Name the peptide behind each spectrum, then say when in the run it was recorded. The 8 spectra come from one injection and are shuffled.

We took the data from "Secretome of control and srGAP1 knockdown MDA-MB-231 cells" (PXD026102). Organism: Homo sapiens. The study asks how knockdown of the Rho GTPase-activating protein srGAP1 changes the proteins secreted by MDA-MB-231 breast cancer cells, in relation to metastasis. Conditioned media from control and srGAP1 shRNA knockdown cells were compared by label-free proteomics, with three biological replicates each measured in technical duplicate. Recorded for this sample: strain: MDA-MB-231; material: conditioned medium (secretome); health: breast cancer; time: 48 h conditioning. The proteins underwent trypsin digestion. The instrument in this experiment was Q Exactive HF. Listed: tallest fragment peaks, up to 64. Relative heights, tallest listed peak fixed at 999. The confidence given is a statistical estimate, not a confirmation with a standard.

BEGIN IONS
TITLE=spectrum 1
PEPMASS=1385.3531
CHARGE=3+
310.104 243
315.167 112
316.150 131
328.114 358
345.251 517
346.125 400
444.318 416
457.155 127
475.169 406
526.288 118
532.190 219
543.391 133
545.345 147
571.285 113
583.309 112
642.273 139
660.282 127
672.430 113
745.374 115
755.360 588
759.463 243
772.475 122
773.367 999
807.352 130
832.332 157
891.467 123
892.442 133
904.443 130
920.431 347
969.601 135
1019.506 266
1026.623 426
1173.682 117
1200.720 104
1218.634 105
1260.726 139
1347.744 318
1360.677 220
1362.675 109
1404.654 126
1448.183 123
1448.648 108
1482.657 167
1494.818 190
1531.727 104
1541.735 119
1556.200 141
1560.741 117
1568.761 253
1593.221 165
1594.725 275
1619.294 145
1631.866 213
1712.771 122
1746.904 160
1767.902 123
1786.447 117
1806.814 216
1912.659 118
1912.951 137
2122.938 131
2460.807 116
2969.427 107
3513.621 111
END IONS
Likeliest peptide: [Acetyl]-SSEEGKLFVGGLNFNTDEQALEDHFSSFGPISEVVVVK [99%]
Interpreted peaks: 315.167 -> internal-EGK | 316.150 -> internal-SEV | 328.114 -> b3-H2O | 345.251 -> y3 | 346.125 -> b3 | 444.318 -> y4 | 457.155 -> b4-H2O | 475.169 -> b4 | 526.288 -> internal-PISEV | 532.190 -> b5 | 543.391 -> y5 | 642.273 -> b6-H2O | 660.282 -> b6 | 672.430 -> y6 | 745.374 -> b14-H2O^2 | 755.360 -> b7-H2O | 759.463 -> y7 | 773.367 -> b7 | 892.442 -> a8 | 920.431 -> b8 | 969.601 -> y9 | 1019.506 -> b9 | 1026.623 -> y10 | 1173.682 -> y11 | 1260.726 -> y12 | 1347.744 -> y13 | 1360.677 -> b13 | 1482.657 -> b27-NH3^2 | 1494.818 -> y14 | 1556.200 -> b28-NH3^2 | 1593.221 -> b29^2 | 1631.866 -> y15 | 1746.904 -> y16
Retention time: 78.2 min

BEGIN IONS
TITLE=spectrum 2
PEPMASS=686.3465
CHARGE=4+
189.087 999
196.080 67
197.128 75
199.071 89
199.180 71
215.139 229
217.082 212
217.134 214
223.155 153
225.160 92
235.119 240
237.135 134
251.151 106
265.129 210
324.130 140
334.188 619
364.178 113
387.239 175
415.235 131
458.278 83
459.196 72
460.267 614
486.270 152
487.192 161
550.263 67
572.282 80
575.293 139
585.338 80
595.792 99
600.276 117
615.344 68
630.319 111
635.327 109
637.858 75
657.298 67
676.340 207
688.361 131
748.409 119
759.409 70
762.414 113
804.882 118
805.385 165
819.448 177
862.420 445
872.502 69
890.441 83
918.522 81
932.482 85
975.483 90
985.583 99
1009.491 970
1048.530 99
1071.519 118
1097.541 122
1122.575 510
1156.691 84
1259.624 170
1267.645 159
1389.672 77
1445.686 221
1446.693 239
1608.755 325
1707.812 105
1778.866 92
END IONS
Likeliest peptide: SEPVHPFGLAVYGEHIFWTDWVR [99%]
Interpreted peaks: 189.087 -> a2 | 197.128 -> internal-PV | 199.071 -> b2-H2O | 217.082 -> b2 | 223.155 -> internal-HI-CO | 235.119 -> internal-HP | 237.135 -> internal-VH | 251.151 -> internal-HI | 324.130 -> internal-GEH | 334.188 -> internal-PVH | 415.235 -> internal-PFGL | 460.267 -> y3 | 486.270 -> internal-PFGLA | 487.192 -> internal-YGEH | 550.263 -> b5 | 575.293 -> y4 | 585.338 -> internal-PFGLAV | 630.319 -> y9^2 | 635.327 -> internal-PVHPFG | 676.340 -> y5 | 804.882 -> y12^2 | 805.385 -> y12^2 isotope | 862.420 -> y6 | 1009.491 -> y7 | 1048.530 -> y17^2 | 1122.575 -> y8 | 1259.624 -> y9 | 1445.686 -> y11 | 1446.693 -> y11 isotope | 1608.755 -> y12 | 1707.812 -> y13 | 1778.866 -> y14
Retention time: 74.7 min

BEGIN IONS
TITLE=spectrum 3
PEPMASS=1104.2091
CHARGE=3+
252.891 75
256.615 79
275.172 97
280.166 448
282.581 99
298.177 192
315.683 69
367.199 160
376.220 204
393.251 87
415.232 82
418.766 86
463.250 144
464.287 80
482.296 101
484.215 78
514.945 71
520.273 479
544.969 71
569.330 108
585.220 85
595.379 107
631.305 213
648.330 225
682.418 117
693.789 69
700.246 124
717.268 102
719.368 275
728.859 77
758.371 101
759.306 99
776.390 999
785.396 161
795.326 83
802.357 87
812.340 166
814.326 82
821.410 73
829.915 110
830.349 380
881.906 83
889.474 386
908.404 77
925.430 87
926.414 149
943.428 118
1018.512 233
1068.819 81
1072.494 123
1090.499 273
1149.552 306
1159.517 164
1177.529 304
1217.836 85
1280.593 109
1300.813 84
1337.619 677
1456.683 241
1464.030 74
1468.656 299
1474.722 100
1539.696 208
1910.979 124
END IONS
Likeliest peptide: ATGEDENILFSPLSIALAMGMMELGAQGSTQK [99%]
Interpreted peaks: 275.172 -> y2 | 280.166 -> internal-SPL-H2O | 298.177 -> internal-SPL | 376.220 -> y3 | 463.250 -> y4 | 482.296 -> internal-PLSIA | 520.273 -> y5 | 585.220 -> b6-H2O | 595.379 -> internal-PLSIAL | 631.305 -> y6-NH3 | 648.330 -> y6 | 700.246 -> b7-NH3 | 717.268 -> b7 | 719.368 -> y7 | 758.371 -> y8-H2O | 776.390 -> y8 | 802.357 -> a8 | 812.340 -> b8-H2O | 830.349 -> b8 | 889.474 -> y9 | 925.430 -> b9-H2O | 926.414 -> b9-NH3 | 943.428 -> b9 | 1018.512 -> y10 | 1072.494 -> b10-H2O | 1090.499 -> b10 | 1149.552 -> y11 | 1159.517 -> b11-H2O | 1177.529 -> b11 | 1280.593 -> y12 | 1337.619 -> y13 | 1456.683 -> b14-H2O | 1468.656 -> y14 | 1474.722 -> b14 | 1539.696 -> y15
Retention time: 101.8 min

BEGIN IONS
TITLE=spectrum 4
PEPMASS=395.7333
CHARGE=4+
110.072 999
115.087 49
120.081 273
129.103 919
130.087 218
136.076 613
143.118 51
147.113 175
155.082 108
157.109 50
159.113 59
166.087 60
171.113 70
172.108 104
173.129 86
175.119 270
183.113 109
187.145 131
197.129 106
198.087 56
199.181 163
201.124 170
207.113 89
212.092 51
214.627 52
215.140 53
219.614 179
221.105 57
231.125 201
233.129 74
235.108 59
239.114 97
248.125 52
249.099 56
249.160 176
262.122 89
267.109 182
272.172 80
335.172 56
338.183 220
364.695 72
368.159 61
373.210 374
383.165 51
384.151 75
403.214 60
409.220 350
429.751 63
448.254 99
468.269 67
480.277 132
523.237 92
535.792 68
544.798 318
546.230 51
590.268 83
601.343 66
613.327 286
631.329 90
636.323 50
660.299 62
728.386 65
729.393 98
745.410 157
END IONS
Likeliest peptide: IIKHETLPYGRPR [99%]
Interpreted peaks: 110.072 -> immonium H | 136.076 -> immonium Y | 157.109 -> y1-H2O | 175.119 -> y1 | 187.145 -> internal-TL-CO | 197.129 -> internal-TL-H2O | 199.181 -> a2 | 215.140 -> internal-TL | 239.114 -> internal-HE-CO | 249.099 -> internal-HE-H2O | 267.109 -> internal-HE | 272.172 -> y2 | 364.695 -> y6-NH3^2 | 368.159 -> internal-HET | 373.210 -> y6^2 | 409.220 -> y10^3 | 429.751 -> y7^2 | 468.269 -> y4-NH3 | 480.277 -> y8^2 | 535.792 -> y9-H2O^2 | 544.798 -> y9^2 | 613.327 -> y10^2 | 631.329 -> y5-NH3 | 728.386 -> y6-NH3 | 745.410 -> y6
Retention time: 24.0 min

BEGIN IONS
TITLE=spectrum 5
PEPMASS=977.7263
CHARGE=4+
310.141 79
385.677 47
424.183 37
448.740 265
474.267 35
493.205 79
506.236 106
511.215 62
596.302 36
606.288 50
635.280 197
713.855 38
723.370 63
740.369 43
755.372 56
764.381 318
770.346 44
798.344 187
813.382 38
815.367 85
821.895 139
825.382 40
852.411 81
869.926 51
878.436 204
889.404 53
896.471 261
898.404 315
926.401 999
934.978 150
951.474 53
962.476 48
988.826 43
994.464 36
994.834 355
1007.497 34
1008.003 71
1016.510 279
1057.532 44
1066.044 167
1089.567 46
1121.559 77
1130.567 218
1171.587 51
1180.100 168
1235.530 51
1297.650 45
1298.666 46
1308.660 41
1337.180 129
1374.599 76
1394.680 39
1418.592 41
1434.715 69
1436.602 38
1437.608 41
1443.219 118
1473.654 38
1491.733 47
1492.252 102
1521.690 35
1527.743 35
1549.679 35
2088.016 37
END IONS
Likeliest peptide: YRADEYQPPDGGSLVEVYLLDTSIQSDHREIEGR [99%]
Interpreted peaks: 310.141 -> internal-PPD | 424.183 -> internal-PPDGG | 448.740 -> y7^2 | 474.267 -> y4 | 506.236 -> b4 | 511.215 -> internal-PPDGGS | 635.280 -> b5 | 713.855 -> y12^2 | 755.372 -> y13-H2O^2 | 764.381 -> y13^2 | 770.346 -> a6 | 798.344 -> b6 | 813.382 -> y14-NH3^2 | 821.895 -> y14^2 | 869.926 -> y15-NH3^2 | 878.436 -> y15^2 | 889.404 -> b16^2 | 896.471 -> y7 | 898.404 -> a7 | 926.401 -> b7 | 934.978 -> y16^2 | 962.476 -> y26^3 | 994.464 -> y8-NH3 | 994.834 -> y27^3 | 1007.497 -> y17-H2O^2 | 1008.003 -> y17-NH3^2 | 1016.510 -> y17^2 | 1057.532 -> y18-NH3^2 | 1066.044 -> y18^2 | 1121.559 -> y19-H2O^2 | 1130.567 -> y19^2 | 1171.587 -> y20-NH3^2 | 1180.100 -> y20^2 | 1235.530 -> b10 | 1308.660 -> y23^2 | 1337.180 -> y24^2 | 1394.680 -> y25^2 | 1418.592 -> b13-H2O | 1434.715 -> y26-NH3^2 | 1436.602 -> b13 | 1437.608 -> b13 isotope | 1443.219 -> y26^2 | 1491.733 -> y27^2 | 1527.743 -> y13
Retention time: 63.5 min

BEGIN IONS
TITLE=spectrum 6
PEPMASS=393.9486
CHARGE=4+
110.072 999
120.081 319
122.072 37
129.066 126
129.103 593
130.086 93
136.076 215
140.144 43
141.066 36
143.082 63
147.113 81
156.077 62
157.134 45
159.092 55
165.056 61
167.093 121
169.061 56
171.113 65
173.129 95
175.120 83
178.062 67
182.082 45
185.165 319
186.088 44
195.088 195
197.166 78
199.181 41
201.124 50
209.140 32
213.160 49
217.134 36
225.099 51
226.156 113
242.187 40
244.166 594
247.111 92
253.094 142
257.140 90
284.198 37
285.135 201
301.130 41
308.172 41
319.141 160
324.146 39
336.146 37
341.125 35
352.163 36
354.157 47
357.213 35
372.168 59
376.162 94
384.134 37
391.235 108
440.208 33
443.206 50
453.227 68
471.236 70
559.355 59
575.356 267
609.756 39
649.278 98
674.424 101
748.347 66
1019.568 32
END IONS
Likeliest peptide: IKLSMDHVC[Carbamidomethyl]LGHY [99%]
Interpreted peaks: 110.072 -> immonium H | 136.076 -> immonium Y | 182.082 -> y1 | 242.187 -> b2 | 301.130 -> y2-H2O | 308.172 -> internal-LGH | 319.141 -> y2 | 352.163 -> internal-DHV | 376.162 -> y3 | 384.134 -> internal-MDH | 443.206 -> y7^2 | 471.236 -> y4-H2O | 609.756 -> y10^2 | 649.278 -> y5 | 748.347 -> y6
Retention time: 44.6 min

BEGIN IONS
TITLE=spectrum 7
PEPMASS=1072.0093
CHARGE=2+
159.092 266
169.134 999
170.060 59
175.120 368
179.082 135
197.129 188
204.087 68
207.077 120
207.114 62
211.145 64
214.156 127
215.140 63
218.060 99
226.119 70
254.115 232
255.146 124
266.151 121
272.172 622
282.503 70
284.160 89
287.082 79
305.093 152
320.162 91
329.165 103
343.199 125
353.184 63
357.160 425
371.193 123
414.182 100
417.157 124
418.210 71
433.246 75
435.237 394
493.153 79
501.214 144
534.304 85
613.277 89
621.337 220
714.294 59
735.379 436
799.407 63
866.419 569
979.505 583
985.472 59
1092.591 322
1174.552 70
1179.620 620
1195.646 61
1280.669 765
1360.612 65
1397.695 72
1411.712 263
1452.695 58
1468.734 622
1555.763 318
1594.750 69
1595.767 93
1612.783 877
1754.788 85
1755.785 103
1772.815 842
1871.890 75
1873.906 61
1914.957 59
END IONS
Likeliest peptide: SSPVC[Carbamidomethyl]GSGMTSLLMNSVYPR [99%]
Interpreted peaks: 169.134 -> internal-PV-CO | 175.120 -> y1 | 197.129 -> internal-PV | 218.060 -> internal-C[Carbamidomethyl]G | 254.115 -> b3-H2O | 255.146 -> y2-NH3 | 266.151 -> internal-SPV-H2O | 272.172 -> y2 | 284.160 -> internal-SPV | 287.082 -> internal-C[Carbamidomethyl]GS-H2O | 305.093 -> internal-C[Carbamidomethyl]GS | 343.199 -> a4 | 353.184 -> b4-H2O | 357.160 -> internal-PVC[Carbamidomethyl] | 371.193 -> b4 | 414.182 -> internal-PVC[Carbamidomethyl]G | 418.210 -> y3-NH3 | 435.237 -> y3 | 501.214 -> internal-PVC[Carbamidomethyl]GS | 534.304 -> y4 | 621.337 -> y5 | 714.294 -> b8-H2O | 735.379 -> y6 | 866.419 -> y7 | 979.505 -> y8 | 1092.591 -> y9 | 1179.620 -> y10 | 1280.669 -> y11 | 1411.712 -> y12 | 1468.734 -> y13 | 1555.763 -> y14 | 1595.767 -> y15-NH3 | 1612.783 -> y15 | 1755.785 -> y16-NH3 | 1772.815 -> y16 | 1871.890 -> y17
Retention time: 62.6 min

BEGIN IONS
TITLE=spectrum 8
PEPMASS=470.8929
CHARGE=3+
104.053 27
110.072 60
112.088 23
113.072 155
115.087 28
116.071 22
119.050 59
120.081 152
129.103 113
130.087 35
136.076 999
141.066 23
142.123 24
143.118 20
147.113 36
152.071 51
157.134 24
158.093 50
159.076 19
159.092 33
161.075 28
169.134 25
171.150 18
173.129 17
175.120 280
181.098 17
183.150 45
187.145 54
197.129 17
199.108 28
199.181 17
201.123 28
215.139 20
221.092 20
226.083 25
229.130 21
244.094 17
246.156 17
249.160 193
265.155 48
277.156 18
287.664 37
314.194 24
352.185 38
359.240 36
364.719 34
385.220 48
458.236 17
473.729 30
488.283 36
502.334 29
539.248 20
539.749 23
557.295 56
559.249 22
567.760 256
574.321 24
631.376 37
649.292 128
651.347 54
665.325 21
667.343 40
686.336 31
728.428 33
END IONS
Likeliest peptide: LYGMNEEGWRR [99%]
Interpreted peaks: 104.053 -> immonium M | 112.088 -> immonium R-NH3 | 136.076 -> immonium Y | 158.093 -> y1-NH3 | 159.092 -> immonium W | 175.120 -> y1 | 221.092 -> internal-YG | 226.083 -> internal-NE-H2O | 244.094 -> internal-NE | 249.160 -> a2 | 277.156 -> b2 | 287.664 -> y4^2 | 314.194 -> y2-NH3 | 352.185 -> y5^2 | 473.729 -> y7^2 | 539.248 -> y8^2 | 539.749 -> y8^2 isotope | 557.295 -> y4-NH3 | 559.249 -> y9-NH3^2 | 567.760 -> y9^2 | 574.321 -> y4 | 649.292 -> y10^2 | 686.336 -> y5-NH3
Retention time: 39.0 min